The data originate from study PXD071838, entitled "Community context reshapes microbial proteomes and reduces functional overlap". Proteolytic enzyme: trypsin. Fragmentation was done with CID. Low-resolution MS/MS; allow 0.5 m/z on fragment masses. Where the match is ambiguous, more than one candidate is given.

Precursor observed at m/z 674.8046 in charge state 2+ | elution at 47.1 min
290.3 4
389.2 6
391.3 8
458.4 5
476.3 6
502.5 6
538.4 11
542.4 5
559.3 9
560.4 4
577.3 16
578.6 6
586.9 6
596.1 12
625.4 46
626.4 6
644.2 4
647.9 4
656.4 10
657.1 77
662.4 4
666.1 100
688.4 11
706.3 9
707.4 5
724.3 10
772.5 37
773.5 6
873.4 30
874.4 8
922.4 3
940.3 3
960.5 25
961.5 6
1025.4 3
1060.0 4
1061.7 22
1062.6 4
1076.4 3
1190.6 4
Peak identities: y2 = 290.3; y3 = 391.3; y4 = 538.4; y5 = 625.4; y6 = 772.5; y7 = 873.4; y8 = 960.5; y9 = 1061.7; y10 = 1190.6; y10^2 = 596.1; b4 = 389.2; b5 = 476.3; b6 = 577.3; b7 = 724.3; y10-18^2 = 586.9; b5-18 = 458.4; b6-18 = 559.3; b7-18 = 706.3; precursor-18^2 = 666.1; b6-18 M+1 = 560.4; y5 M+1 = 626.4; b7-18 M+1 = 707.4; y6 M+1 = 773.5; y7 M+1 = 874.4; y8 M+1 = 961.5; y9 M+1 = 1062.6
Ranking:
* SAETSTFSFTDR (confidence 99%)
Chemical formula: C57H85N15O23
Calculated monoisotopic mass: 1347.5943 Da
Error: +0.3 ppm
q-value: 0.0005
From protein: Uncharacterized protein (SAMN02745229_01294, A0A1M5X4Z7)
Organism: Butyrivibrio fibrisolvens
Residues the ladder does not order: S1-A2, D11-R12